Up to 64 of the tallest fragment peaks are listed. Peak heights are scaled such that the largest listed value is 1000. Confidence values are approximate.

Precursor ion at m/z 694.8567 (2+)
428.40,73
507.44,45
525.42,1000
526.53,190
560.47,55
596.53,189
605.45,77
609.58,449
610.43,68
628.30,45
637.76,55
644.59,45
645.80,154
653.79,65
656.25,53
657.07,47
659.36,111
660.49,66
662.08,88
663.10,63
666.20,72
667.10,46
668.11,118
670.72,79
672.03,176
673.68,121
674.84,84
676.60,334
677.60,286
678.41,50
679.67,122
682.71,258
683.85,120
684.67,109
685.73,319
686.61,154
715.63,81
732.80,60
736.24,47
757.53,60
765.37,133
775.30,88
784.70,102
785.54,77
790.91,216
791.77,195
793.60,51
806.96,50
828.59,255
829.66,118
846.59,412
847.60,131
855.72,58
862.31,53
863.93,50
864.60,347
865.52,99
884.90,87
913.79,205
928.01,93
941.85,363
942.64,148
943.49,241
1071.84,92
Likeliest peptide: VAFESASTAPPPSK (confidence 0.99)
Mods: none; Calculated mass: 1387.6983 Da; Mass error: +0.4 ppm; Share of listed intensity explained: 37%; Bonds covered: 6 of 13; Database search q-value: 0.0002; Order taken from the database: V1-F3, E4-S5, S7-T8, P11-K14
Marked peaks:
- y5, 525.42
- b9-H2O, 846.59
- b9, 864.60
- precursor-H2O^2, 685.73
- b10-H2O, 943.49
- y5+i, 526.53
- y6, 596.53
- b9-H2O+i, 847.60
- y8, 784.70
- b9+i, 865.52
- y11, 1071.84
- b6, 605.45
- y4, 428.40
- y9, 855.72
- b8, 793.60
- y5-H2O, 507.44

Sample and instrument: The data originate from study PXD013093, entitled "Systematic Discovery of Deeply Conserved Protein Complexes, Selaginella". In terms of species, the sample is from Selaginella moellendorffii. The digest was prepared with trypsin. Spectra were acquired on Orbitrap Fusion Lumos. Expect fragment mass errors of up to 0.5 m/z.